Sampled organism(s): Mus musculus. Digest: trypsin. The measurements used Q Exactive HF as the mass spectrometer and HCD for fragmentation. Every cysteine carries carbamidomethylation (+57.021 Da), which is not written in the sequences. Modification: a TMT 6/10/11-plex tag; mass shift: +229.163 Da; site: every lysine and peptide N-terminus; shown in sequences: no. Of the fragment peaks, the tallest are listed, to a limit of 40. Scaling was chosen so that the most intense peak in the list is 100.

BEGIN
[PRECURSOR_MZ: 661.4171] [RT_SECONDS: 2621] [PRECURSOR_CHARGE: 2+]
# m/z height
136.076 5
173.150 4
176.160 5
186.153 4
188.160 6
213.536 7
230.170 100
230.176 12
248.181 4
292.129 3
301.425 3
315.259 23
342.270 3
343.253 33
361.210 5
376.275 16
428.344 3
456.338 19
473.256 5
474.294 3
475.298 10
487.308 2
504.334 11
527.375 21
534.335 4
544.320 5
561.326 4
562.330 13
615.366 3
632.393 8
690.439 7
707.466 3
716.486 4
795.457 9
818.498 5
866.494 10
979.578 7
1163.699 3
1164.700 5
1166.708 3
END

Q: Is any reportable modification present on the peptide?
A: No modification to report.

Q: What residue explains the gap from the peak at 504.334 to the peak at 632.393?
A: Observed difference: 128.059. Matching residue: glutamine (Q). Residue mass: 128.059.

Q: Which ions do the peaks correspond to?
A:
136.076  imm(Y)
230.170  whole tag
292.129  int. YQ
315.259  a1
343.253  b1
376.275  y1
428.344  a2
456.338  b2
487.308  y2-17
504.334  y2
527.375  b3
615.366  y3-17
632.393  y3
690.439  b4
795.457  y4
818.498  b5
866.494  y5
979.578  y6

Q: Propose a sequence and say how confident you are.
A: IIAYQQK
Confidence: high, 99%

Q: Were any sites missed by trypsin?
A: No.

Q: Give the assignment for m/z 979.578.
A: That peak, m/z 979.578, is y6: the last 6 residues (IAYQQK), charge 1+.

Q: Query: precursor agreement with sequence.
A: m/z (calc) = 661.4158; error = +1.9 ppm.